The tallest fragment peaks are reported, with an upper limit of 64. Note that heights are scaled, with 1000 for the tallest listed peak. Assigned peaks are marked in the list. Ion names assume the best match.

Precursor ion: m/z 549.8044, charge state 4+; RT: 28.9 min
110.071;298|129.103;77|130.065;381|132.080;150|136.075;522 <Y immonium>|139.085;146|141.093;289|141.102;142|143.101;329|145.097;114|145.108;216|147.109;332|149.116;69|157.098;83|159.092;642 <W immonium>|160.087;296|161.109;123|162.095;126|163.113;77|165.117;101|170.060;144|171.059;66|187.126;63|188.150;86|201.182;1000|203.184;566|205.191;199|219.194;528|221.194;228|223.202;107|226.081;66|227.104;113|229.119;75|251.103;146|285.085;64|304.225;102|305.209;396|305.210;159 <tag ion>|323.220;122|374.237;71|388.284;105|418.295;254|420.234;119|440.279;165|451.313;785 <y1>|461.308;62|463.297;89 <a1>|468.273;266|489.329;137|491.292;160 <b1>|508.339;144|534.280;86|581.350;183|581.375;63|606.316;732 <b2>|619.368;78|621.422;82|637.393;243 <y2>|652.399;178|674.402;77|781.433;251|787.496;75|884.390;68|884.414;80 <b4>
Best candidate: [iTRAQ8plex]-WDYDK[iTRAQ8plex]NEWK[iTRAQ8plex] (confidence 90%)
Theoretical neutral mass: 2195.1779 Da; Error: +4.8 ppm; Intensity explained: 26%; Bond coverage: 5 of 8; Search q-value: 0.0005; Source protein: Cytochrome c oxidase subunit 4 isoform 1, mitochondrial (Cox4i1, P19783); Organism: Mus musculus; Measured neutral mass: 2195.188 Da

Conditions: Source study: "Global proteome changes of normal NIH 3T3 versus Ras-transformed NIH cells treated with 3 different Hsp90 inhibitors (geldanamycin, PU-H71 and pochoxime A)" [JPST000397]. Organism(s): Mus musculus. Conditions of this sample: material: cultured fibroblast cells; time: 24 h treatment; medium: DMEM with 10% fetal bovine serum; mixed in run: normal NIH-3T3 and Ras-transformed NIH-3T3 cells treated with vehicle (DMSO), geldanamycin, PU-H71 or pochoxime A. The digest was prepared with trypsin. Which instrument? TripleTOF 5600.